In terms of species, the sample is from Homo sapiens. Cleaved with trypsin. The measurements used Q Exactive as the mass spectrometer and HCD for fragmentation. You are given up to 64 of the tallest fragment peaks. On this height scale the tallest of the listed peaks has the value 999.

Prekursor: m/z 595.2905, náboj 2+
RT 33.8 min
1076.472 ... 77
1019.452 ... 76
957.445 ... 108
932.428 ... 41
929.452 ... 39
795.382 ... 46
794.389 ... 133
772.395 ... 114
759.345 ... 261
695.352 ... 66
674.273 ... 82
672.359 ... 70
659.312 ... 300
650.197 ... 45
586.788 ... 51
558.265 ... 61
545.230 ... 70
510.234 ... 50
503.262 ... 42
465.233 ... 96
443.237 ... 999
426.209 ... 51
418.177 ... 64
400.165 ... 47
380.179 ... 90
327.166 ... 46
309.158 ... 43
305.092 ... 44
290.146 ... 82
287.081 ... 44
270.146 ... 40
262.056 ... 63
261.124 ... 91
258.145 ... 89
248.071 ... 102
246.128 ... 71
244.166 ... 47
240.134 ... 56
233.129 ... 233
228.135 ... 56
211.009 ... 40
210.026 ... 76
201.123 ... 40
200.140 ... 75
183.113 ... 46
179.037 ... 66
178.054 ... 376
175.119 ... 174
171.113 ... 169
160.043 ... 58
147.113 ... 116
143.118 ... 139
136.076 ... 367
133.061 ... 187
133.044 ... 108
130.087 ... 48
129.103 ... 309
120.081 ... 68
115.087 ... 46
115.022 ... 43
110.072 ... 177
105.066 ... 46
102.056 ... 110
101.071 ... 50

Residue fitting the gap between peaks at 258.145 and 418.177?
The residue matching the gap of 160.032 is cysteine (C) with carbamidomethylation, residue mass 160.031.

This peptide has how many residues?
11 amino acid residues.

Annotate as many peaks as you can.
y1 +R 175.12
y4 +PGN 443.24
y5 +D 558.27
y6 +T 659.31
y7 +I 772.40
y8 +C(cam) 932.43
y9 +S 1019.45
y9 2+ 510.23
y10 +G 1076.47
b2 +LG 171.11
b3 +S 258.15
b4 +C(cam) 418.18
y4-NH3 426.21
b3-H2O 240.13
b4-H2O 400.17
a2 143.12
internal GSC(cam)-H2O 287.08
internal GSC(cam) 305.09
immonium C(cam) 133.04

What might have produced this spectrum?
* LGSC(cam)ITDPGNR (very strong, 99%)

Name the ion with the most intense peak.
Identity of m/z 443.237: y4 - the last 4 residues (PGNR), charge 1+.